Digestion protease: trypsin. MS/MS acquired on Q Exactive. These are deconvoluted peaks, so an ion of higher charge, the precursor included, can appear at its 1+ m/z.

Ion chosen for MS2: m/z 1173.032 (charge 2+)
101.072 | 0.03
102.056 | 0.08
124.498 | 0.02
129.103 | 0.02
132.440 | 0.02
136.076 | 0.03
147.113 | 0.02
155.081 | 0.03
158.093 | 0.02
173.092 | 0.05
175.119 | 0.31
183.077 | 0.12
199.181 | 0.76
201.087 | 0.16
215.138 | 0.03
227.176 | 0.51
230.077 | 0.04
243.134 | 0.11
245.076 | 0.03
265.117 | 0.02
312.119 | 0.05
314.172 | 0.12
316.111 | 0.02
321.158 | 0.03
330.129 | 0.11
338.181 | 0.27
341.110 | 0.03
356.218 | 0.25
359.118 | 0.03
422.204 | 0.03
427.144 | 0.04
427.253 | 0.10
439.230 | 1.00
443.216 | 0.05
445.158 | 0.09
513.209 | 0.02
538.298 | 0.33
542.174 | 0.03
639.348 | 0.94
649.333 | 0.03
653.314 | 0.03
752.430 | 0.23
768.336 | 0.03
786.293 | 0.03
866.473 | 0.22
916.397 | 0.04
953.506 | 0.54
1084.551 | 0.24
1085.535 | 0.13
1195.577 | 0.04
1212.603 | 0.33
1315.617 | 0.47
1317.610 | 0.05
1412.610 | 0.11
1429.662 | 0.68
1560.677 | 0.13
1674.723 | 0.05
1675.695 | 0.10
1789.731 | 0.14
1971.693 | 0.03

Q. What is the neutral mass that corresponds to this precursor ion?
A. In daltons, 2344.049, from (m/z − 1.00728) × 2.

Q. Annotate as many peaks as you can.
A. 101.072 [immonium Q] | 102.056 [immonium E] | 136.076 [immonium Y] | 158.093 [y1-NH3] | 173.092 [internal-EA-CO] | 175.119 [y1] | 183.077 [internal-EA-H2O] | 199.181 [a2] | 201.087 [internal-EA] | 215.138 [internal-IT] | 227.176 [b2] | 230.077 [internal-DN] | 243.134 [internal-IE] | 245.076 [internal-ED] | 265.117 [internal-TY] | 312.119 [internal-EAE-H2O] | 314.172 [internal-IEA] | 316.111 [internal-AED] | 321.158 [y2-NH3] | 330.129 [internal-EAE] | 338.181 [y2] | 341.110 [internal-EDN-H2O] | 356.218 [b3] | 359.118 [internal-EDN] | 422.204 [y3-NH3] | 427.253 [b4] | 439.230 [y3] | 443.216 [internal-IEAE] | 445.158 [internal-EAED] | 538.298 [y4] | 639.348 [y5] | 653.314 [b6-H2O] | 752.430 [y6] | 768.336 [b7-NH3] | 866.473 [y7] | 916.397 [b8] | 953.506 [y8] | 1084.551 [y9] | 1195.577 [y10-NH3] | 1212.603 [y10] | 1315.617 [y11] | 1412.610 [y12-NH3] | 1429.662 [y12] | 1560.677 [y13] | 1674.723 [y14]

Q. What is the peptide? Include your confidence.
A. LIEAEDNMNCQMSNITVTYR 99%

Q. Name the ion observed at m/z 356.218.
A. It is b3 at m/z 356.218: the first 3 residues (LIE), charge 1+.